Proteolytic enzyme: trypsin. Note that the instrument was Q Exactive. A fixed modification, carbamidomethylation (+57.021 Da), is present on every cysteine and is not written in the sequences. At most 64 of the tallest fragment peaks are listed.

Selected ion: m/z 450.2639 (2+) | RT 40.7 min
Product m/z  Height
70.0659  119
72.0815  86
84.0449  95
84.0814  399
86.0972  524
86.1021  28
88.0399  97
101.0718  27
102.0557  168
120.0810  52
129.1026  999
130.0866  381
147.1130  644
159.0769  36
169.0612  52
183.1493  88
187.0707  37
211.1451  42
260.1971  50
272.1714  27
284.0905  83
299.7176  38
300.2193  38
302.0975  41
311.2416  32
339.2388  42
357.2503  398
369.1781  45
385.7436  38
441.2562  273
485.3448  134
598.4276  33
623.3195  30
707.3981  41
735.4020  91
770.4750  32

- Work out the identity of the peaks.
  m/z 147.11: y1 +K
m/z 260.20: y2 +I
m/z 357.25: y3 +P
m/z 485.34: y4 +K
m/z 598.43: y5 +L
m/z 299.72: y5++
m/z 770.48: y7 +GD
m/z 385.74: y7++
m/z 187.07: b2 +EG
m/z 302.10: b3 +D
m/z 129.10: y1-H2O
m/z 130.09: y1-NH3
m/z 339.24: y3-H2O
m/z 169.06: b2-H2O
m/z 284.09: b3-H2O
m/z 735.40: b7-H2O
m/z 102.06: a1
m/z 159.08: a2
m/z 441.26: prec-H2O++
m/z 183.15: int. PI-CO
m/z 211.15: int. PI
m/z 70.07: imm(P)
m/z 84.04: imm(E-H2O)
m/z 84.08: imm(K-NH3)
m/z 86.10: imm(L/I)
m/z 88.04: imm(D)

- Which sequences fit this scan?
  EGDLKPIK (confidence 99%)

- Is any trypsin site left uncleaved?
  No missed cleavages.

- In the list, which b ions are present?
  b2 and b3.

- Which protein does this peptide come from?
  Translation elongation factor alpha (THAPSDRAFT_41829, B8C995, Thalassiosira pseudonana), residues 340 to 347.

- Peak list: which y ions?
  y1, y2, y3, y4, y5 and y7.